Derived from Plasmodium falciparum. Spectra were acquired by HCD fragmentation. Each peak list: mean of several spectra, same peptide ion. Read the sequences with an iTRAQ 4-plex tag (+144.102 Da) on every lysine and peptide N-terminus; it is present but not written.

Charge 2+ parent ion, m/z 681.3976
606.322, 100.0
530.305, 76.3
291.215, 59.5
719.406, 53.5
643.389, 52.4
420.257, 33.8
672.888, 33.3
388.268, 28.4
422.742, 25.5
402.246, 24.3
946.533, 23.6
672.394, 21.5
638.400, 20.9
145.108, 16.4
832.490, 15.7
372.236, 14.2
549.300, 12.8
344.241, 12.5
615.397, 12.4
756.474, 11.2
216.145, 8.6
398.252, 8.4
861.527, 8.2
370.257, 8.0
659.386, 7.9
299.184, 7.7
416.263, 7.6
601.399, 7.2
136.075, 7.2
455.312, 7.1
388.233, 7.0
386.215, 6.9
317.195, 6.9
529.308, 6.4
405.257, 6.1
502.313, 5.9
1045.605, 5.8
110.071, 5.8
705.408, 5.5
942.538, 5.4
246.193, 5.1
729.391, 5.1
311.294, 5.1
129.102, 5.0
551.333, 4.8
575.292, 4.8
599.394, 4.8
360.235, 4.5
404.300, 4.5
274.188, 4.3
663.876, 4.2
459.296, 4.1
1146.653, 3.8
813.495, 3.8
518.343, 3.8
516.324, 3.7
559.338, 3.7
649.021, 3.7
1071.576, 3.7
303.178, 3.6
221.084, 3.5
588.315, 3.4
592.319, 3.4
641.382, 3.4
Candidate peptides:
#1 ATVNLLGEEK - high, 99%
Modifications: only the fixed ones
Chemical formula: C54[13C]6H104N14[15N]2O19
Explained intensity: 73%
Bonds covered: 9 of 9
Annotated peaks:
606.322, 100.0 [y4]
530.305, 76.3 [b4]
291.215, 59.5 [y1]
719.406, 53.5 [y5]
643.389, 52.4 [b5]
420.257, 33.8 [y2]
672.888, 33.3 [parent-NH3^2]
388.268, 28.4 [a3]
422.742, 25.5 [n/a]
402.246, 24.3 [y2-H2O]
946.533, 23.6 [y7]
672.394, 21.5 [parent-H2O^2]
638.400, 20.9 [n/a]
145.108, 16.4 [whole tag]
832.490, 15.7 [y6]
372.236, 14.2 [n/a]
549.300, 12.8 [y3]
344.241, 12.5 [n/a]
615.397, 12.4 [a5]
756.474, 11.2 [b6]
216.145, 8.6 [b1]
398.252, 8.4 [b3-H2O]
861.527, 8.2 [n/a]
370.257, 8.0 [n/a]
659.386, 7.9 [n/a]
299.184, 7.7 [b2-H2O]
416.263, 7.6 [b3]
601.399, 7.2 [n/a]
136.075, 7.2 [n/a]
455.312, 7.1 [n/a]
388.233, 7.0 [n/a]
386.215, 6.9 [n/a]
317.195, 6.9 [b2]
529.308, 6.4 [n/a]
405.257, 6.1 [n/a]
502.313, 5.9 [a4]
1045.605, 5.8 [y8]
110.071, 5.8 [n/a]
705.408, 5.5 [n/a]
942.538, 5.4 [b8]
246.193, 5.1 [n/a]
729.391, 5.1 [n/a]
311.294, 5.1 [n/a]
129.102, 5.0 [n/a]
551.333, 4.8 [n/a]
575.292, 4.8 [n/a]
599.394, 4.8 [n/a]
360.235, 4.5 [n/a]
404.300, 4.5 [n/a]
274.188, 4.3 [y1-NH3]
663.876, 4.2 [n/a]
459.296, 4.1 [n/a]
1146.653, 3.8 [y9]
813.495, 3.8 [b7]
518.343, 3.8 [n/a]
516.324, 3.7 [n/a]
559.338, 3.7 [n/a]
649.021, 3.7 [n/a]
1071.576, 3.7 [b9]
303.178, 3.6 [n/a]
221.084, 3.5 [n/a]
588.315, 3.4 [y4-H2O]
592.319, 3.4 [n/a]
641.382, 3.4 [n/a]